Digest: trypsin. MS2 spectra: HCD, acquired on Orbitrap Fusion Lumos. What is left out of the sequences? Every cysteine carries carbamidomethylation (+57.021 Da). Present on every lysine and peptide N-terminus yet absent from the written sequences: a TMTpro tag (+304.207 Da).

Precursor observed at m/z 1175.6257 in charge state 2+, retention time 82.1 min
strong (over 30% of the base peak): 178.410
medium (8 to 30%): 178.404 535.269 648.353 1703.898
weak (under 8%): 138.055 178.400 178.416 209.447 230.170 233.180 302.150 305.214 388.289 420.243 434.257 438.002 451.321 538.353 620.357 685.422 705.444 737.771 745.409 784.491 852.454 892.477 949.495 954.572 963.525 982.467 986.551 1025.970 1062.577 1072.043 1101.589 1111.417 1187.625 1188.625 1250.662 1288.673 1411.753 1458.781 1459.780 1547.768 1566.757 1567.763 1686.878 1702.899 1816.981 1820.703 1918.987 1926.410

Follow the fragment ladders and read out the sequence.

Neutral mass 2349.237 Da (precursor m/z 1175.6257, 2+).

y ladder, read from the C-terminal end, beginning with water plus a proton (19.018):
y1 451.321: +432.303 = K(+304.21)
y2 538.353: +87.032 = S
y3 685.422: +147.069 = F
y4 784.491: +99.069 = V
y6 986.551: +202.060 = possibly A + M, or D + S (order not shown)
y8 1187.625: +201.074 = possibly N + S (order not shown)
y9 1288.673: +101.048 = T
y11 1458.781: +170.108 = possibly A + V, or G + L/I (order not shown)
y13 1702.899: +244.118 = possibly F + P, or L/I + M (order not shown)
Last y -> MH+ (whole peptide): 647.35 = a gap, not read here

From the N-terminus, the b series, with one proton (1.007) as its origin:
b1 420.243: +419.236 = D with the terminal +304.21
b2 535.269: +115.026 = D
b3 648.353: +113.084 = L/I
b4 745.409: +97.056 = P
b5 892.477: +147.068 = F
b6 949.495: +57.018 = G
b7 1062.577: +113.082 = L/I
b9 1250.662: +188.085 = possibly S + T (order not shown)
b ion 1566.757: +316.095 = a gap, not read here

b 1250.662 plus y 1187.625 differs from the neutral mass plus two protons by 87.04 = S
b 1250.662 plus y 986.551 differs from the neutral mass plus two protons by 114.04 = N

What the steps support is DDLPFGLTSN<202.060>VFSK; they leave the rest open. Each L may be isoleucine.

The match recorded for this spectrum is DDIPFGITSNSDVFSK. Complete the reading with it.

202.060 Da is SD, whose residues add up to 202.059.
Total: 2349.235 Da calculated, 2349.237 Da from the precursor.

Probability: 99%
Matched peaks: 451.321 y1, 538.353 y2, 685.422 y3, 784.491 y4, 986.551 y6, 1187.625 y8, 1288.673 y9, 1458.781 y11, 1702.899 y13, 420.243 b1, 535.269 b2, 648.353 b3, 745.409 b4, 892.477 b5, 949.495 b6, 1062.577 b7, 1250.662 b9, 1566.757 b12, 620.357 a3, 302.150 internal-PFG, 305.214 intact tag, 1188.625 y8 iso1, 1459.780 y11 iso1, 1703.898 y13 iso1